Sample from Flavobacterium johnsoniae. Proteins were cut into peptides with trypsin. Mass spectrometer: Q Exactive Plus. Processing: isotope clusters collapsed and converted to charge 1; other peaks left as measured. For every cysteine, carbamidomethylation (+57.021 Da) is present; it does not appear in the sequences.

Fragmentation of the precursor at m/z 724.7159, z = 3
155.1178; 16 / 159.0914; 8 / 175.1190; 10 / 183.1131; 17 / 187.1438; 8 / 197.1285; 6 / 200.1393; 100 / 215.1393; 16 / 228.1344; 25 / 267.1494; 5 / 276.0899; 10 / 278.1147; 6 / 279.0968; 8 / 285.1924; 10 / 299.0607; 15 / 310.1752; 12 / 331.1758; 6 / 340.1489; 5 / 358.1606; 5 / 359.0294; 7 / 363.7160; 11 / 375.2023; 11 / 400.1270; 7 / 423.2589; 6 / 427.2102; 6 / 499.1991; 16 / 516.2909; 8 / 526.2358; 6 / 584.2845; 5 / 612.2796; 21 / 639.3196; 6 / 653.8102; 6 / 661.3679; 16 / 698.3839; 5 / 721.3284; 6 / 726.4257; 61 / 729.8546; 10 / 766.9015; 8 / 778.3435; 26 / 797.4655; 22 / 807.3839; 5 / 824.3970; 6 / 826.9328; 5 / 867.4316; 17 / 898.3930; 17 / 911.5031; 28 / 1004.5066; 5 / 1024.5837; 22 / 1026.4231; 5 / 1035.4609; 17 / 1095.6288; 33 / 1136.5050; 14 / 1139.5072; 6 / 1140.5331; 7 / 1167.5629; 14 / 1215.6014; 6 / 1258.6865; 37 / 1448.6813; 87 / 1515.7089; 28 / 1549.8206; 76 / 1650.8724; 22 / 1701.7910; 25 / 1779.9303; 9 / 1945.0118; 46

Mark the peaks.
mz,ion
175.1190,y1
516.2909,y4
726.4257,y6
363.7160,y6++
797.4655,y7
911.5031,y8
1024.5837,y9
1095.6288,y10
1258.6865,y11
698.3839,y12++
1549.8206,y14
1650.8724,y15
1945.0118,y17
228.1344,b2
375.2023,b3
766.9015,y14-NH3++
1779.9303,y16-H2O
200.1393,a2

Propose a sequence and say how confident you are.
NIFFTPGHYALNAPIQVNR [almost certain]

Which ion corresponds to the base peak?
Identity of m/z 200.1393: a2 - the first 2 residues (NI), charge 1+, minus CO.